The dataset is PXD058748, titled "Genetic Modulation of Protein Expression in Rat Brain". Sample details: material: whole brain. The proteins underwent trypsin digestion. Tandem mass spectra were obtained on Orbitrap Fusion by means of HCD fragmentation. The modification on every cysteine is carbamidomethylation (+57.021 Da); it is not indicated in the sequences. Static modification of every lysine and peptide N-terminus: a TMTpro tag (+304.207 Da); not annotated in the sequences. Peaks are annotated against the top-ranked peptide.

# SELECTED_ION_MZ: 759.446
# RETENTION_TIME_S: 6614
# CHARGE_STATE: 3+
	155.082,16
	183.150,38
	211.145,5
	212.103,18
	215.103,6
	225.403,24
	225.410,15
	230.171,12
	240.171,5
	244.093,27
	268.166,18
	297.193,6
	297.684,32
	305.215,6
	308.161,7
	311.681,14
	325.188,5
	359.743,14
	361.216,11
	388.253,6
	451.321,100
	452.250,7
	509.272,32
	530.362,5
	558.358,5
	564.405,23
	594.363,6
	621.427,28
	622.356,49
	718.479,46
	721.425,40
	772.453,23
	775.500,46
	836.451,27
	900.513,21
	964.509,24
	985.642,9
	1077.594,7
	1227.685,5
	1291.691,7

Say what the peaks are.
m/z 451.321: y1
m/z 622.356: b3
m/z 775.500: y5
m/z 718.479: y4
m/z 721.425: b4
m/z 183.150: int(PL-28)
m/z 509.272: b2
m/z 621.427: y3
m/z 836.451: b5
m/z 244.093: int(DQ)
m/z 964.509: b6
m/z 772.453: b5-64
m/z 564.405: y2
m/z 900.513: b6-64
m/z 212.103: int(GPG)
m/z 268.166: int(PLG)
m/z 155.082: int(GP)
m/z 359.743: y4^2
m/z 985.642: y7
m/z 1291.691: b9
m/z 1077.594: b7
m/z 452.250: b1
m/z 388.253: y5^2
m/z 594.363: a3
m/z 215.103: int(VD)
m/z 305.215: intact tag
m/z 558.358: b3-64
m/z 325.188: int(LGPG)
m/z 1227.685: b9-64
m/z 211.145: int(PL)

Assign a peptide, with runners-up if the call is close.
1) M[+15.9949]GLVDQLVDPLGPGIK, 99%

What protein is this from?
Trifunctional enzyme subunit alpha, mitochondrial (Hadha, Q64428), residues 215 to 230.

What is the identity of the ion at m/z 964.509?
The ion b6 accounts for m/z 964.509: the first 6 residues (MGLVDQ), charge 1+.